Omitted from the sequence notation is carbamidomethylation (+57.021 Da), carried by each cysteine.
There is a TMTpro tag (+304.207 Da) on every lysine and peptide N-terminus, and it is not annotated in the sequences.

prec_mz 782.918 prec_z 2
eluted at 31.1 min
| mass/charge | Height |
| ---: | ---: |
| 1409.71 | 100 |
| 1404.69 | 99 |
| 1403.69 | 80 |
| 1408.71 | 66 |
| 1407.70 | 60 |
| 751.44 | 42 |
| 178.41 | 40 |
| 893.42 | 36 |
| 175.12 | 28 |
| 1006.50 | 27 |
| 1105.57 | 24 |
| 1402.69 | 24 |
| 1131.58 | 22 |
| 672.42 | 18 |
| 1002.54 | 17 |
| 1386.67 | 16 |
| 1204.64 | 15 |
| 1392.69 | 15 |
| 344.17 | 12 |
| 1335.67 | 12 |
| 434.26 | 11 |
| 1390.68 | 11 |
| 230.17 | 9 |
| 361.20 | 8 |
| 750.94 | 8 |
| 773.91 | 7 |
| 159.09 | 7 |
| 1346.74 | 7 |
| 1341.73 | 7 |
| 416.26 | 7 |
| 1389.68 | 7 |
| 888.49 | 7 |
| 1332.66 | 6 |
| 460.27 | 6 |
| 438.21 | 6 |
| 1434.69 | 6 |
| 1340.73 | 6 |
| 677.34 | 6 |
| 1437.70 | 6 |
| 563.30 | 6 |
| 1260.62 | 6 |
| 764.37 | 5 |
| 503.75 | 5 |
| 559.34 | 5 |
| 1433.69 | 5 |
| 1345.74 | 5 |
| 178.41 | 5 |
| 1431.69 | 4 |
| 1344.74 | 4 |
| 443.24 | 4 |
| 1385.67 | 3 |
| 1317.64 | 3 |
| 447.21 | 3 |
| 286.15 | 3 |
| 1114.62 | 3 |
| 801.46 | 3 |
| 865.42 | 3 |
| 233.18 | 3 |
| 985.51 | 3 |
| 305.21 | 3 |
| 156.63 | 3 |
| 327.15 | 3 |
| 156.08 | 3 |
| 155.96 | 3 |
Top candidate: EENSEIVVWR
Match confidence: confident, 99%
Modifications: only the fixed ones; Monoisotopic mass: 1563.8218 Da; Explained intensity: 29%; Source protein: Sulfhydryl oxidase 2 (QSOX2, Q6ZRP7); Residues: 306-315; Protein's organism: Homo sapiens
Marked peaks: immonium W (159.09); y1 (175.12); whole tag (305.21); y2-NH3 (344.17); y2 (361.20); b1 (434.26); y3-NH3 (443.24); y3 (460.27); y4 (559.34); b2 (563.30); y5 (672.42); b3 (677.34); b4 (764.37); precursor-H2O++ (773.91); y6 (801.46); a5 (865.42); y7 (888.49); b5 (893.42); y8-NH3 (985.51); y8 (1002.54); b6 (1006.50); b7 (1105.57); y9 (1131.58); b8 (1204.64)

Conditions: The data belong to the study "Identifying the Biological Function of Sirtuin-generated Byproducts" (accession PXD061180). Taxon: Homo sapiens. Protease: trypsin. Acquisition details: instrument Orbitrap Fusion Lumos, fragmentation HCD.